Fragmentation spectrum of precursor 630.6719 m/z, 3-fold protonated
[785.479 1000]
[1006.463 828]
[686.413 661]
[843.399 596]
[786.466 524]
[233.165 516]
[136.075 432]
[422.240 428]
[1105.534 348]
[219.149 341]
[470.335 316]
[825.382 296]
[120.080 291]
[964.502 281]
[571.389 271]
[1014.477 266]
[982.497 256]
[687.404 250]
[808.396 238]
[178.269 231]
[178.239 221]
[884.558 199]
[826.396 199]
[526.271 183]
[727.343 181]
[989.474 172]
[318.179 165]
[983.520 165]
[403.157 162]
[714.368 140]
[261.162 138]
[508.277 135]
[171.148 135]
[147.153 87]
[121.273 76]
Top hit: GFLHATSEYVVDTPLIK
Probability: 0.99
Elemental formula: C88H136N20O26
Calculated monoisotopic mass: 1888.9935 Da
Precursor mass error: +0.2 ppm
Bond coverage: 9 of 16
Precursor neutral mass: 1888.994 Da
Residues the ladder does not order: G1-L3, H4-A5, T6-S7, P14-K17
Peak assignments:
- 120.080: Imm-F
- 136.075: Imm-Y
- 233.165: int FL-CO
- 261.162: int FL
- 318.179: b3+
- 470.335: y4+
- 526.271: b5+
- 571.389: y5+
- 686.413: y6+
- 714.368: b7+
- 785.479: y7+
- 825.382: b8-H2O+
- 843.399: b8+
- 884.558: y8+
- 1006.463: b9+
- 1105.534: b10+

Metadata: Sample details: organism: Saccharomyces cerevisiae. The enzyme used for digestion was trypsin. The fragments were produced by HCD.